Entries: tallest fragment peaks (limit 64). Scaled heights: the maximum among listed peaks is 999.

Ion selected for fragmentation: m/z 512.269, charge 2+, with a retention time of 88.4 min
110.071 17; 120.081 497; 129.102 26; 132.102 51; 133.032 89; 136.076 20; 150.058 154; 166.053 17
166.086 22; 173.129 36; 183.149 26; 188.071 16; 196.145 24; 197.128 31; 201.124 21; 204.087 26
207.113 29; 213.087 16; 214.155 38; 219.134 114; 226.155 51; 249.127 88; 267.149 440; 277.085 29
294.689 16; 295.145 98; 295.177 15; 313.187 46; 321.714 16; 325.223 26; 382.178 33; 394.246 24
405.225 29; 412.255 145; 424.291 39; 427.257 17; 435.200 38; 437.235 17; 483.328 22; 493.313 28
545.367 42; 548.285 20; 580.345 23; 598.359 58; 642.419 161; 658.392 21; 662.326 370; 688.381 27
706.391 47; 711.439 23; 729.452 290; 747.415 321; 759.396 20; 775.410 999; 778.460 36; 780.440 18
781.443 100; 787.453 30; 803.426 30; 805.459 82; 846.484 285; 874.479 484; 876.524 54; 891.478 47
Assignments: 150.058 (y1) | 249.127 (y2) | 435.200 (b3) | 548.285 (b4) | 662.326 (b6) | 775.410 (b7) | 874.479 (b8) | 747.415 (a7) | 846.484 (a8) | 136.076 (immonium Y)
Peptide: RYDLGGLVM, confident, 99%
Mods: none | Calculated monoisotopic mass: 1022.5219 Da | Intensity explained: 46% | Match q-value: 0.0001 | Species: Homo sapiens | Precursor neutral mass: 1022.523 Da | Residues whose order the peaks leave open: R1-D3
Probable second peptide in the scan: FFSPKVVSL [z=2] - 132.102 (y1) | 219.134 (y2) | 295.145 (b2) | 382.178 (b3) | 545.367 (y5) | 642.419 (y6) | 706.391 (b6) | 729.452 (y7) | 805.459 (b7) | 876.524 (y8)

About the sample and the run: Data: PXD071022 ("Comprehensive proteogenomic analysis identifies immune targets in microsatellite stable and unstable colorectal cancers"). The biological source of the sample is Homo sapiens. Conditions of this sample: material: primary tumor tissue (sigmoid colon); clinical group: colon adenocarcinoma; extract: HLA class I peptides (W6/32 immunoprecipitation). No protease was added before measurement. The data come from Orbitrap Ascend.